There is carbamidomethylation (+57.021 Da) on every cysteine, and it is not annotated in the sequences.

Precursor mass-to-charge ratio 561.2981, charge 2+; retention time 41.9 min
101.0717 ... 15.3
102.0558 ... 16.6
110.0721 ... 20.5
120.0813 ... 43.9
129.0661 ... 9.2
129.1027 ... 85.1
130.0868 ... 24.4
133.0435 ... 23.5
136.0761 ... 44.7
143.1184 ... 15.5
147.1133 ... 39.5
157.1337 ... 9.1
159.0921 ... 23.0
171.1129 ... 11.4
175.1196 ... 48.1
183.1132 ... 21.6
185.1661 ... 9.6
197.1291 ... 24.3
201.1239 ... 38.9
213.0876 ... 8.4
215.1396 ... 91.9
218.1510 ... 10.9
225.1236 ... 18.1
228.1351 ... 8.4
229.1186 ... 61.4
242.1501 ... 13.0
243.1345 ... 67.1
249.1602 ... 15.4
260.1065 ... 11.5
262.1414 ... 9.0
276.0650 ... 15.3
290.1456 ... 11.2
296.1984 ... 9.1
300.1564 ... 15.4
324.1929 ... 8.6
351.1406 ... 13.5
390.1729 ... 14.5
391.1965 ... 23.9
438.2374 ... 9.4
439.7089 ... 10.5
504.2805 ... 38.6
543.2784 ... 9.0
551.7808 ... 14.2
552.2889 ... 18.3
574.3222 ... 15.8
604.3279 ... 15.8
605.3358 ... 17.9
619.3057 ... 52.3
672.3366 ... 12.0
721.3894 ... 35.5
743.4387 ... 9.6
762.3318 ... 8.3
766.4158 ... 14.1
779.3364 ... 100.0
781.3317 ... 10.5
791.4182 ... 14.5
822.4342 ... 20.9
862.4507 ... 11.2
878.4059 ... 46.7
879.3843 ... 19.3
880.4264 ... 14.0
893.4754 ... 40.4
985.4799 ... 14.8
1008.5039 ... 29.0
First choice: LDATFEQVAK (prob. 0.99)
Theoretical neutral mass: 1120.5764 Da | Matched intensity: 34% | Backbone bonds with an ion: 7 of 9 | From protein: Uncharacterized protein (KB449_11345, A0ABT6TFF7) | Residues: 69-78 | Residues the ladder does not order: E6-V8
Labelled peaks: {"147.1133": "y1+", "218.1510": "y2+", "574.3222": "y5+", "721.3894": "y6+", "822.4342": "y7+", "893.4754": "y8+", "1008.5039": "y9+", "229.1186": "b2+", "300.1564": "b3+", "129.1027": "y1-H2O+", "130.0868": "y1-NH3+", "438.2374": "y8-H2O++", "201.1239": "a2+", "552.2889": "precursor-H2O++", "101.0717": "Imm-Q", "102.0558": "Imm-E", "120.0813": "Imm-F"}

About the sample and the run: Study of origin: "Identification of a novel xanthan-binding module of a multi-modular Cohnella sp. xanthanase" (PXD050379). The sample was obtained from Cohnella sp. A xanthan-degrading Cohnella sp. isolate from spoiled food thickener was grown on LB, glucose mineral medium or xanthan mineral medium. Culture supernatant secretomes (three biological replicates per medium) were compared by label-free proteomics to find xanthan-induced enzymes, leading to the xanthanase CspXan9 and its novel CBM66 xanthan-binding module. Sample conditions: strain: 56 VKM B-36720; genome: JAZDQE000000000; material: culture supernatant (secretome); extract: in-gel tryptic digest. Protein cleavage by trypsin. Acquired on Q Exactive HF with HCD.